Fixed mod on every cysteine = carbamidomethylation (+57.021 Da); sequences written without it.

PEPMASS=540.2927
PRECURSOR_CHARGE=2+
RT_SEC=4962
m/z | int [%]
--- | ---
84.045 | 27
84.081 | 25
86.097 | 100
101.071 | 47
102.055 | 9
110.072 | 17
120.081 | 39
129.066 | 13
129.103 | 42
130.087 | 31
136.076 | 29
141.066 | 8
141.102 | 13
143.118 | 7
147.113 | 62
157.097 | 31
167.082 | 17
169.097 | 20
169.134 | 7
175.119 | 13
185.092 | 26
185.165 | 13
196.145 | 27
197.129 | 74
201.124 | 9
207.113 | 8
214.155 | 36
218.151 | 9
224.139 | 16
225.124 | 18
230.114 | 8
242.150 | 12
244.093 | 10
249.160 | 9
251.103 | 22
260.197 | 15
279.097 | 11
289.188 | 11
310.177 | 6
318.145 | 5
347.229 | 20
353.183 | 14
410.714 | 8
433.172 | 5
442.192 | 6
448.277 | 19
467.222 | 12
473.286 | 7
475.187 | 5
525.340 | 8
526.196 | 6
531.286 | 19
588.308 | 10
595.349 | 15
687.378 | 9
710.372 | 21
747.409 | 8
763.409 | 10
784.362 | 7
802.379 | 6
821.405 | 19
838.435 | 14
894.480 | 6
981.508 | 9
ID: QLQDFTSLK
Confidence in the match: confident
Competing matches: n/a
Mods: none; Elemental formula: C48H78N12O16; Matched intensity: 56%; Bonds covered: 7 of 8; Neutral mass: 1078.571 Da
Matched peaks:
ion	m/z
imm. Q-NH3	84.045
imm. K-NH3	84.081
imm. L/I	86.097
a1	101.071
imm. F	120.081
y1-H2O	129.103
y1-NH3	130.087
y1	147.113
internal-SL	201.124
a2	214.155
b2-H2O	224.139
b2-NH3	225.124
b2	242.150
internal-QD	244.093
y2	260.197
y3	347.229
b3-NH3	353.183
y7-H2O++	410.714
y4	448.277
b4-H2O	467.222
p-H2O++	531.286
y5	595.349
y6	710.372
b7-H2O	802.379
y7-NH3	821.405
y7	838.435

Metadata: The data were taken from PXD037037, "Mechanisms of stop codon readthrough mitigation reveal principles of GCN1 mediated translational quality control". Organisms in this study: Caenorhabditis elegans and Homo sapiens. The digest was prepared with trypsin. Fragmentation by HCD; spectra measured on Q Exactive HF.